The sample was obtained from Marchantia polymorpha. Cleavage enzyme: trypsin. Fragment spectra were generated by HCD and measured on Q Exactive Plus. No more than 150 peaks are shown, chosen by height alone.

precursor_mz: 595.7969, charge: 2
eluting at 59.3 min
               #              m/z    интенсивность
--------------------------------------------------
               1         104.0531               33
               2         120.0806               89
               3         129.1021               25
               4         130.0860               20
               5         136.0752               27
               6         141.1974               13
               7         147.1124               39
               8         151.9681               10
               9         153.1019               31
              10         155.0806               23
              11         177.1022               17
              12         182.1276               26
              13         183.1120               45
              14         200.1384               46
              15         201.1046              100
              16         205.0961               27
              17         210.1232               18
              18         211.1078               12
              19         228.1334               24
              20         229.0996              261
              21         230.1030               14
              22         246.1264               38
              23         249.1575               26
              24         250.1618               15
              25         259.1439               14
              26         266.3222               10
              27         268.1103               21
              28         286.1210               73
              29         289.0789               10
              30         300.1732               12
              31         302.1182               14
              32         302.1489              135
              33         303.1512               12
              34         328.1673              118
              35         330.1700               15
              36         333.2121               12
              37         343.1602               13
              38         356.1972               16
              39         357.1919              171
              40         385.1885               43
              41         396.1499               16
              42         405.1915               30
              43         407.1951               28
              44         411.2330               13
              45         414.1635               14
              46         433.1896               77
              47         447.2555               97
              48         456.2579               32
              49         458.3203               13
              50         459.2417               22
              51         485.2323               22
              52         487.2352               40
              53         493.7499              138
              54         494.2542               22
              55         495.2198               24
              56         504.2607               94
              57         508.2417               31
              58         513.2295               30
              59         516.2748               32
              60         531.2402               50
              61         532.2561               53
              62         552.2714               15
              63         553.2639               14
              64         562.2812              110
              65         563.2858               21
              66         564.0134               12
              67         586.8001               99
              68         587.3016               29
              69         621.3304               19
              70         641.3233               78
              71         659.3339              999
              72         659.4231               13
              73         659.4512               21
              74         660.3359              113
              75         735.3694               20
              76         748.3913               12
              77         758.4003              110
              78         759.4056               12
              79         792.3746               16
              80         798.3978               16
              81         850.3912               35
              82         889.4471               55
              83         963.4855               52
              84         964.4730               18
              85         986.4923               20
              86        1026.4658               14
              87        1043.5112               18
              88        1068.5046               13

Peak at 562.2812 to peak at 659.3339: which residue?
The spacing of 97.0527 matches proline (P), whose residue mass is 97.0528.

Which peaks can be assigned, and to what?
* 147.1124 = y1
* 333.2121 = y3
* 447.2555 = y5
* 562.2812 = y6
* 659.3339 = y7
* 330.1700 = y7^2+
* 758.4003 = y8
* 889.4471 = y9
* 986.4923 = y10
* 493.7499 = y10^2+
* 1043.5112 = y11
* 205.0961 = b2
* 302.1489 = b3
* 433.1896 = b4
* 532.2561 = b5
* 129.1021 = y1-H2O
* 130.0860 = y1-NH3
* 641.3233 = y7-H2O
* 485.2323 = y10-NH3^2+
* 1026.4658 = b11-H2O
* 177.1022 = a2
* 405.1915 = a4
* 504.2607 = a5
* 155.0806 = internal GP
* 201.1046 = internal PM-CO
* 229.0996 = internal PM
* 286.1210 = internal GPM
* 328.1673 = internal PMV
* 385.1885 = internal GPMV
* 414.1635 = internal PN[Deamidated]GGS
* 513.2295 = internal PN[Deamidated]GGSV
* 104.0531 = imm M
* 120.0806 = imm F
* 230.1030 = internal PM 13C
* 303.1512 = b3 13C
* 494.2542 = y10^2+ 13C
* 563.2858 = y6 13C
* 660.3359 = y7 13C
* 759.4056 = y8 13C

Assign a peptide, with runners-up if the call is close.
FGPMVPN[Deamidated]GGSVK, very high